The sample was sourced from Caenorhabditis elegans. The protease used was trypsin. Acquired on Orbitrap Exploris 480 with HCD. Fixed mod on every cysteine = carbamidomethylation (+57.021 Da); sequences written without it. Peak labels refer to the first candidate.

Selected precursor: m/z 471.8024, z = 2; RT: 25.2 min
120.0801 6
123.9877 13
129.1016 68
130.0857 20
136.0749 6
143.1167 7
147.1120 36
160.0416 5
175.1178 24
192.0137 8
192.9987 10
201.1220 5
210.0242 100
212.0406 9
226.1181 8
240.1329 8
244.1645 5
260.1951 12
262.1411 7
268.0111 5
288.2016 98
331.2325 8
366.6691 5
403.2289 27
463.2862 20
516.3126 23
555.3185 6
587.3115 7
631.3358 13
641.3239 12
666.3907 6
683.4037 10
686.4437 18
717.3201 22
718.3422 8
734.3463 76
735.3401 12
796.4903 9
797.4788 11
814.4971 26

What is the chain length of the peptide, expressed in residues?
8 residues long.

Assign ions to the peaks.
147.1120 (y1 +K); 260.1951 (y2 +L); 331.2325 (y3 +A); 686.4437 (y6 +ELL); 814.4971 (y7 +Q); 683.4037 (b6); 796.4903 (b7 +L); 129.1016 (y1-H2O); 130.0857 (y1-NH3); 797.4788 (y7-NH3); 240.1329 (b2-NH3); 463.2862 (parent-NH3++)

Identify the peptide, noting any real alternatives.
KQELLALK
Chance of being right: 99%

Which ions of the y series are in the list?
y1, y2, y3, y6 and y7.

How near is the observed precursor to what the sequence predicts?
m/z calculated: 471.8028. Resulting error: -0.8 ppm.